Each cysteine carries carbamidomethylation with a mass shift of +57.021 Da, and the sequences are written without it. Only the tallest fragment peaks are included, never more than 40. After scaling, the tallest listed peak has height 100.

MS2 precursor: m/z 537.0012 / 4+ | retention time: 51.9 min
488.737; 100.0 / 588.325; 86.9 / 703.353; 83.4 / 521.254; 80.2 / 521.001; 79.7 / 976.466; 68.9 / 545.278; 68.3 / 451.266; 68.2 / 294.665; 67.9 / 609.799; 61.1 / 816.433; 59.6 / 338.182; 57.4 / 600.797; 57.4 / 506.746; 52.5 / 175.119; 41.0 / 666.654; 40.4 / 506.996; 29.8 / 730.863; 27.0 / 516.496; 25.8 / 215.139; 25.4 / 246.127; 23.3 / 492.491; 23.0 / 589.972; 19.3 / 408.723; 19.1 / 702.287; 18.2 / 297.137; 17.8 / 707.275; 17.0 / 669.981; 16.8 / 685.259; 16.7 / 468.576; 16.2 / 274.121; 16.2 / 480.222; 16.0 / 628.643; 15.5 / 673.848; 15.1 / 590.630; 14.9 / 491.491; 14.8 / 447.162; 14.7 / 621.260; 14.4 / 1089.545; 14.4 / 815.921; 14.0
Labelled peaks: [(488.74, "y7²⁺"), (588.33, "y4"), (703.35, "y5"), (521.25, "p-CH4SO⁴⁺ iso1"), (521.00, "p-CH4SO⁴⁺"), (976.47, "y7"), (545.28, "y8²⁺"), (451.27, "y3"), (294.67, "y4²⁺"), (609.80, "y9²⁺"), (816.43, "y6"), (338.18, "y2"), (600.80, "y9-H2O²⁺"), (175.12, "y1"), (666.65, "y15³⁺"), (730.86, "y10²⁺"), (246.13, "IC-CO internal"), (589.97, "y13³⁺"), (408.72, "y6²⁺"), (685.26, "b6"), (274.12, "IC internal"), (480.22, "y7-NH3²⁺"), (621.26, "b6-CH4SO"), (1089.55, "y8"), (815.92, "y12²⁺")]
First choice: M(ox)DDHGLK(gg)EICLDHLYR
Certainty: very strong
Other contenders: -
Molecular formula: C90H141N27O30S2 | Cleavages seen: 13 of 15 | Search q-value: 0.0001 | Protein match: Zinc finger CCCH-type antiviral protein 1 (Zc3hav1, Q3UPF5) | Protein's organism: Mus musculus | Neutral mass: 2143.976 Da | Order not shown by the fragments: G5-L6

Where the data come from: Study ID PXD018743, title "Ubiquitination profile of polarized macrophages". The analysed material came from Mus musculus. Digestion was done with trypsin. The mass spectrometer used was Q Exactive, with HCD as the fragmentation method.